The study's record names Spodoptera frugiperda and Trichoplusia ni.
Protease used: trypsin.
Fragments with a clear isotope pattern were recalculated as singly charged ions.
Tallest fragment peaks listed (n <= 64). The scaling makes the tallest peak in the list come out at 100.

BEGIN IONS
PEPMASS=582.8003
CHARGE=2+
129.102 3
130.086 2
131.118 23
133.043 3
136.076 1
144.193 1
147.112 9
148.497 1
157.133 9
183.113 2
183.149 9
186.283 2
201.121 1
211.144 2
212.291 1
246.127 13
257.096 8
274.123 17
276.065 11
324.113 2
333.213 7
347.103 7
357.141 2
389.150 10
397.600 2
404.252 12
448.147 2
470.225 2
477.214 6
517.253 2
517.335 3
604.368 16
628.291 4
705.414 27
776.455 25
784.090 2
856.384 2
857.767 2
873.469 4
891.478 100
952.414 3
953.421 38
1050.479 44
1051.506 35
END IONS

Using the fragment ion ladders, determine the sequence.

The precursor's neutral mass is 1163.586 Da, given m/z 582.8003 and charge 2+.

Starting from water plus a proton (19.018), the y series reads from the C-terminus:
y1 147.112: +128.094 = K
y3 333.213: +186.101 = possibly S + V
y4 404.252: +71.039 = A
y5 517.335: +113.083 = L/I
y6 604.368: +87.033 = S
y7 705.414: +101.046 = T
y8 776.455: +71.041 = A
y9 891.478: +115.023 = D
y10 1051.506: +160.028 = C(+57.02)
Delta mass, final y ion to intact peptide (MH+): 113.09 = L/I

Reading the b ions from the N-terminus, with a proton (1.007) as the start:
b2 274.123: +273.116 = possibly C(+57.02) + L/I, or S + W
b3 389.150: +115.027 = D

Sequence with mass gaps: LC(cam)DATSLA[186.101 Da]K. L is written for L/I.

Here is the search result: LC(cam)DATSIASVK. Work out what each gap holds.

- SV: calculated 186.100, observed 186.101
Calculated mass 1163.586 Da; observed 1163.586 Da.

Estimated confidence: firm, 99%
Fragment assignments:
129.10 y1-H2O+
130.09 y1-NH3+
133.04 Imm-C(cam)
147.11 y1+
183.11 int SI-H2O
201.12 int SI
246.13 a2+
274.12 b2+
276.07 int C(cam)D
333.21 y3+
347.10 int C(cam)DA
389.15 b3+
404.25 y4+
448.15 int C(cam)DAT
517.25 y10-H2O++
517.34 y5+
604.37 y6+
705.41 y7+
776.46 y8+
873.47 y9-H2O+
891.48 y9+
1051.51 y10+